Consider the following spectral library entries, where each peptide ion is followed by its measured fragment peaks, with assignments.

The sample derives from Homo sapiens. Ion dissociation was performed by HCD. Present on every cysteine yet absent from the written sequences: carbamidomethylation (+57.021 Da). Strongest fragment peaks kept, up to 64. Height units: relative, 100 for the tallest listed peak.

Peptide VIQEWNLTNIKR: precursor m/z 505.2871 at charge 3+
110.071 15
120.081 16
129.065 5
129.102 25
130.065 15
130.086 5
131.118 12
132.080 6
136.075 9
147.113 7
157.060 5
159.091 64 Imm-W
167.055 6
175.119 39 y1
183.112 5
185.165 100 a2
187.086 8
195.075 8
200.139 8 y3-NH3++
212.102 13
213.086 8
213.159 18 b2
225.123 7
228.134 10 NL internal
230.113 16 QE-CO internal
240.097 15 QE-H2O internal
241.080 7
242.149 13 IQ internal
244.166 12
258.108 18 QE internal
270.123 6
284.102 7
288.134 5
298.119 6
301.129 13 WN internal
303.213 10 y2
341.223 8
369.198 15
383.684 5
412.160 5
416.296 8 y3
429.760 8 y7++
440.285 5
484.226 6
496.176 5
513.313 5 y4-NH3
514.282 5 y8-NH3++
530.340 24 y4
540.218 6
541.205 6
578.316 6 y9-H2O++
597.308 13
614.365 6 y5-NH3
631.387 53 y5
633.834 6
634.331 7
642.345 22 y10-H2O++
643.335 10
744.471 28 y6
783.388 11
841.487 11 y7-NH3
858.514 39 y7
1044.592 29 y8
1173.635 11 y9
Confidence: very high

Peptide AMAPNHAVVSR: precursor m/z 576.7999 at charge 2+
104.052 3 Imm-M
110.071 23 Imm-H
127.087 50
136.076 3
141.102 4
158.092 3 y1-NH3
175.090 74 a2
175.119 18 y1
184.107 6 PN-CO internal
195.076 6
203.085 76 b2
209.104 6 HA internal
212.103 17 PN internal
229.129 4
235.081 3
245.124 10 y2-NH3
252.108 6 NH internal
262.151 9 y2
274.122 11 b3
280.102 2
283.141 3 APN internal
312.634 2
321.168 4
323.146 2 NHA internal
332.134 7
334.696 33 y6++
339.689 4
344.194 3 y3-NH3
349.162 11 PNH internal
351.141 6
361.220 14 y3
365.686 5
374.199 3
374.693 5
383.205 10 y7-NH3++
391.716 15 y7++
396.709 13
403.174 5
420.199 13 APNH internal
422.215 2 NHAV internal
422.725 5
431.240 7 y8-H2O++
431.731 36 y8-NH3++
440.243 45 y8++
460.288 40 y4
467.253 3 y9-NH3++
467.753 4 y9-NH3++ isotope
475.764 18 y9++
491.232 3
519.269 9 PNHAV internal
531.325 70 y5
590.288 3
594.283 3
618.341 4 PNHAVV internal
651.355 3 y6-NH3
668.384 52 y6
748.383 2
765.408 7
782.426 29 y7
793.399 6
862.449 9 y8-NH3
879.479 100 y8
933.495 3 y9-NH3
950.516 31 y9
Confidence: very high

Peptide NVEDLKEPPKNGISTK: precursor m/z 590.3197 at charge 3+
102.055 5 Imm-E
127.086 5
129.102 24 y1-H2O
130.086 2 y1-NH3
141.102 6
147.112 6 y1
169.097 8
186.123 100 a2
187.107 2
197.093 2 b2-NH3
201.124 3 IS internal
214.118 25 b2
229.118 2 VE internal
242.186 2 LK internal
245.077 6 ED internal
248.160 4 y2
323.206 6 PPK internal
335.191 7 y3
343.163 3 b3
358.159 3 EDL internal
371.224 3
422.750 2 y8++
458.186 4 b4
468.240 2
471.273 28 y9++
485.753 6
486.254 8 EDLK internal
505.298 4 y5
513.276 6
519.279 3 y14+++
526.791 4 y10-H2O++
532.297 2
549.642 2
549.958 2
552.304 12 y15+++
555.634 13
573.274 2
578.641 4
578.966 3
584.646 6 parent-NH3+++
597.284 7
599.840 9 y11++
615.296 12
619.340 9 y6
656.383 11 y12++
656.879 11 y12++ isotope
704.888 3 y13-H2O++
713.897 20 y13++
760.409 2
760.915 3
769.415 14 y14-H2O++
770.930 2
778.417 61 y14++
783.407 6
824.435 2
827.949 6 y15++
828.406 5 b7
832.944 14
844.489 11 y8
845.479 4
923.532 3 y9-H2O
941.537 53 y9
1052.572 5 y10-H2O
1070.581 14 y10
Confidence: very high

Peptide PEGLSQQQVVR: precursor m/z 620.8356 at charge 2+
110.072 4
129.103 11
136.076 12
143.118 4 GL-CO internal
147.113 2
158.092 4 y1-NH3
171.113 2 GL internal
175.119 27 y1
182.081 2
183.149 8
187.071 2 EG internal
199.108 64 a2
215.139 5
216.098 2 SQ internal
227.102 49 b2
237.134 2
239.114 2
240.134 3 GLS-H2O internal
243.134 4
257.124 2 QQ internal
257.161 1 y2-NH3
258.145 2 GLS internal
266.113 3 b3-H2O
270.108 5
274.187 15 y2
284.124 63 b3
292.129 4
293.111 2
351.202 7
369.213 31 a4
373.256 12 y3
389.181 3
397.209 9 b4
466.233 4 b5-H2O
470.309 2
484.238 3 b5
501.315 17 y4
548.303 2
602.824 4
603.324 5
611.828 5 parent-H2O++
612.345 9 y5-NH3
629.374 26 y5
649.351 11
739.429 2
740.408 7 y6-NH3
741.388 2
757.433 22 y6
762.439 4
770.290 4
809.434 2
826.457 4 y7-H2O
827.440 7 y7-NH3
844.463 85 y7
859.490 10
957.545 12 y8
980.511 2
996.557 3 y9-H2O
997.546 5 y9-NH3
1014.569 100 y9
1125.610 5 y10-H2O
1126.593 5 y10-NH3
1143.614 27 y10
1153.599 4
Confidence: very high

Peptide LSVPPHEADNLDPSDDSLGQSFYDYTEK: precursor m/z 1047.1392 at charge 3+
127.377 5
164.235 5
173.129 10 a2
185.092 5 PS internal
201.123 17 b2
238.120 5
258.146 9 y2-H2O
276.155 12 y2
282.109 9 DPS-H2O internal
282.181 16 b3-H2O
297.582 5
300.119 13 DPS internal
318.095 8 SDD internal
377.204 23 y3
415.145 32 DPSD internal
461.216 5 PPHE internal
484.170 16
493.470 5
495.189 6
495.221 11
502.176 23
530.174 9
540.265 28 y4
547.449 5
569.259 5
597.255 8
599.196 9
617.205 5
631.361 6 b6
636.270 5
647.281 10 PPHEAD internal
655.293 18 y5
727.802 9
745.810 8
760.405 10 b7
761.329 15
795.332 15
818.356 18 y6
874.414 14
892.391 12
926.424 5
946.478 7 b9
965.437 15 y7
972.422 7
989.430 100
1003.466 7
1029.475 8
1052.455 36 y8
1060.517 12 b10
1088.512 8
1173.600 10 b11
1180.529 10 y9
1220.532 10 y10-NH3
1229.073 7
1237.537 53 y10
1239.560 9
1288.618 41 b12
1350.637 10 y11
1366.140 5
1437.673 10 y12
1490.631 6
1577.621 5
1764.773 5
1852.837 10
Confidence: very high